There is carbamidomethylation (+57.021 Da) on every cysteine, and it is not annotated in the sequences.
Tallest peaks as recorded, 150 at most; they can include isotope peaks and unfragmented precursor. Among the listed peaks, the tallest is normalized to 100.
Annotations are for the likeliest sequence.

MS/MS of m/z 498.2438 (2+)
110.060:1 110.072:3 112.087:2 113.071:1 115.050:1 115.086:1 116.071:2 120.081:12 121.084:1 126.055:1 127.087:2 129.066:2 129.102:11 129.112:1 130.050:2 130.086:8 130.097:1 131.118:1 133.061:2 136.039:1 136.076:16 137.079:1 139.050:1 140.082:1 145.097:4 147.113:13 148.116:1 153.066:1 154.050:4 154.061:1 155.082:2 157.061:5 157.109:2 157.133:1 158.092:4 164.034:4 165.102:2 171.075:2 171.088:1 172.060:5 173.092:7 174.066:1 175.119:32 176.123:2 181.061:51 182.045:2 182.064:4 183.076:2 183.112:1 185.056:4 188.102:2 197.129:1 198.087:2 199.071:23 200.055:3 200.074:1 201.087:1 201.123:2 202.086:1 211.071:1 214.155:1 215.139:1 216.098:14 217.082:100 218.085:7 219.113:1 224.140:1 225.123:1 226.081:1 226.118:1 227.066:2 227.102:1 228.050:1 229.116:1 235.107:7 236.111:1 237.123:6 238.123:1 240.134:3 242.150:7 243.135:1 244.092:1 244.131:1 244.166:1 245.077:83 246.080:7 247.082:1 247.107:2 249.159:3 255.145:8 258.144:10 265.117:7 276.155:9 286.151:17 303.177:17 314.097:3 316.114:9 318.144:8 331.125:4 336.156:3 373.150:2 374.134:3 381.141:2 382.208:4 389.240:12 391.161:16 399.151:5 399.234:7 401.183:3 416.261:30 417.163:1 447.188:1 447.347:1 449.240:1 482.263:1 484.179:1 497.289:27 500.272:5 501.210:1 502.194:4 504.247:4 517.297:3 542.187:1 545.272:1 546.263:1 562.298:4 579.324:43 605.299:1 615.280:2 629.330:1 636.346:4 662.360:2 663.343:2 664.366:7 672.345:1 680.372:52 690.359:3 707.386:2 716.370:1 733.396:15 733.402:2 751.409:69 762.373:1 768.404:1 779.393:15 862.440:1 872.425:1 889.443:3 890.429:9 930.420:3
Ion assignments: y1 +R = 175.119; y2 +Q = 303.177; y3 +L = 416.261; y4 +Y = 579.324; y5 +T = 680.372; y6 +A = 751.409; b2 +DE = 245.077; b3 +A = 316.114; b4 +T = 417.163; y1-H2O = 157.109; y1-NH3 = 158.092; y2-NH3 = 286.151; y3-NH3 = 399.234; y4-NH3 = 562.298; y5-H2O = 662.360; y5-NH3 = 663.343; y6-H2O = 733.402; y7-H2O = 862.440; b2-H2O = 227.066; b4-H2O = 399.151; a2 = 217.082; int AT-CO = 145.097; int AT-H2O = 155.082; int AT = 173.092; int EA-H2O = 183.076; int EA = 201.087; int LQ-CO = 214.155; int TY-CO = 237.123; int LQ = 242.150; int TY-H2O = 247.107; int TY = 265.117; int ATY-H2O = 318.144; int ATY = 336.156; int ATYL = 449.240; imm R-NH3 = 112.087; imm R = 129.112; imm Y = 136.076; imm Y M+1 = 137.079; y1 M+1 = 176.123; a2 M+1 = 218.085; b2 M+1 = 246.080; b2 M+2 = 247.082
Likeliest peptide: DEATYLQR (99%)
Modified residues: none
Calculated mass: 994.4720 Da
Mass error: +1.1 ppm
Explained intensity: 57%
Observed mass: 994.473 Da

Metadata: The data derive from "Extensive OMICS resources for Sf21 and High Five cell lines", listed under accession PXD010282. Species in the dataset: Spodoptera frugiperda and Trichoplusia ni. Sample details: strain: Sf21; material: cells; extract: tryptic peptides, high pH reversed-phase prefractionated; method: MaxQuant Andromeda peak list, HCD FTMS. Enzymatic digestion was performed using trypsin. The peak lists were processed by MaxQuant, which moves fragments of known charge to their 1+ m/z.